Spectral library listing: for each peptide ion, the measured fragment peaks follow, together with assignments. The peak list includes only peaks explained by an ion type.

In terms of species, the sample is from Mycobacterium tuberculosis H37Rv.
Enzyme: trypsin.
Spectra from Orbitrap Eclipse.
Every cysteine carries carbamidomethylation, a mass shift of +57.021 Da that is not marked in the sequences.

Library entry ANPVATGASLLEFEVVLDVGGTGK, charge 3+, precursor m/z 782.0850
120.081	79	immonium F
186.088	25	b2
187.108	36	y2-NH3
268.166	20	int PVA
283.141	17	b3
382.209	22	b4
419.226	47	y5
518.295	52	y6
633.323	87	y7
682.351	20	b8
746.405	100	y8
845.470	93	y9
864.458	26	b10-H2O
944.542	65	y10
1073.583	35	y11
1124.590	17	b12
Confidence: 0.99

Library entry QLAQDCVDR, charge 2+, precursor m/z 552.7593
175.119	33	y1
200.104	9	int AQ
214.156	25	a2
224.139	15	b2-H2O
225.124	6	b2-NH3
242.150	8	b2
290.147	14	y2
295.176	5	b3-H2O
296.161	7	b3-NH3
313.188	10	b3
315.130	6	int AQD
387.666	10	y6-H2O 2+
389.216	6	y3
423.677	7	y7-NH3 2+
538.261	6	b5-H2O
543.756	100	p-H2O 2+
549.247	42	y4
664.274	63	y5
775.310	23	y6-NH3
792.333	36	y6
863.370	90	y7
912.397	11	b8-H2O
976.450	7	y8
Confidence: 0.99